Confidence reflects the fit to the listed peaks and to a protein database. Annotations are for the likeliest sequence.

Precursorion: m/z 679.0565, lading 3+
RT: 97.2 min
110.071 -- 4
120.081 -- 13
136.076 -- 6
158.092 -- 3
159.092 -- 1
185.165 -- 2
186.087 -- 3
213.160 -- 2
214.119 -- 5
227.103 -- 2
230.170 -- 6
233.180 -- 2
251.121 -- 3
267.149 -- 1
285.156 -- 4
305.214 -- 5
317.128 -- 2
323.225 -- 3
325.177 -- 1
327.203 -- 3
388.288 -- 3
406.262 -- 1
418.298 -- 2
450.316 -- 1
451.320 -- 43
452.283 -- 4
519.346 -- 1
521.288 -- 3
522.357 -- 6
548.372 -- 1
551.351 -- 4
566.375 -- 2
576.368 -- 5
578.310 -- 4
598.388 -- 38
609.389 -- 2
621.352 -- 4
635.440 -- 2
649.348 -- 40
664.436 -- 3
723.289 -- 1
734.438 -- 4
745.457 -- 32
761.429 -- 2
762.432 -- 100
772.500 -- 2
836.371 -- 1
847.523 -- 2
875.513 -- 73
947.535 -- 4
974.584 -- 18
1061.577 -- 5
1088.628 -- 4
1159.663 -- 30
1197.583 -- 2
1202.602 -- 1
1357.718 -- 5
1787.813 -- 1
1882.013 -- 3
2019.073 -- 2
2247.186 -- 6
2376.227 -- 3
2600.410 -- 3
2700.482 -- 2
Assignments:
762.432  b5
875.513  b6
451.320  y1
649.348  b4
598.388  y2
745.457  y3
1159.663  b9
974.584  b7
120.081  imm F
305.214  whole tag
1061.577  y6
214.119  int. VN
947.535  y5
1088.628  b8
734.438  a5
578.310  b3
285.156  int. VNA
621.352  a4
521.288  b2
186.087  int. NA
327.203  int. LVN
158.092  int. NA-CO
847.523  a6
317.128  int. NAM
185.165  int. LV-CO
213.160  int. LV
406.262  b1
Putative IDs: {"[TMTpro]-TDGALLVNAMFFK[TMTpro]": "99%"}
PTMs: a TMTpro tag on the N-terminus and a TMTpro tag on K13
Elemental formula: C82[13C]14H153N17[15N]4O24S
Calculated monoisotopic mass: 2034.1469 Da
Error: +0.4 ppm
Intensity explained: 81%
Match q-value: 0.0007
Precursor neutral mass: 2034.148 Da
Order taken from the database: none

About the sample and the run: The sample was prepared from Rattus norvegicus. Peptides were produced with trypsin as the protease. Analysis was carried out on Q Exactive HF.